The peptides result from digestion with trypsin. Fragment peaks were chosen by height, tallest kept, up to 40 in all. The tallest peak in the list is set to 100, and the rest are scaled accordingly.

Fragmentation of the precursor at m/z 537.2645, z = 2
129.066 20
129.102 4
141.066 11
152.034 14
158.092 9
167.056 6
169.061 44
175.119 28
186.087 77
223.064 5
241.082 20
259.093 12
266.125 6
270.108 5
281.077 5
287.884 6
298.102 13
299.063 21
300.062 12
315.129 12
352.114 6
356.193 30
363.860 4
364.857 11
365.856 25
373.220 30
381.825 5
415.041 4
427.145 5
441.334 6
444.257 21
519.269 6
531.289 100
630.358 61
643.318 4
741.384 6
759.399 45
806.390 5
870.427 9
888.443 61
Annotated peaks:
m/z 175.119: y1 +R
m/z 373.220: y3 +PT
m/z 444.257: y4 +A
m/z 531.289: y5 +S
m/z 630.358: y6 +V
m/z 759.399: y7 +E
m/z 888.443: y8 +E
m/z 186.087: b2 +GQ
m/z 315.129: b3 +E
m/z 356.193: y3-NH3
m/z 741.384: y7-H2O
m/z 870.427: y8-H2O
m/z 169.061: b2-NH3
m/z 298.102: b3-NH3
m/z 427.145: b4-NH3
m/z 158.092: a2
m/z 241.082: int(EE-H2O)
m/z 259.093: int(EE)
First choice: GQEEVSAPTR
Reliability: near certain
Calculated monoisotopic mass: 1072.5149 Da
Matched intensity: 75%
Backbone bonds with an ion: 7 of 9
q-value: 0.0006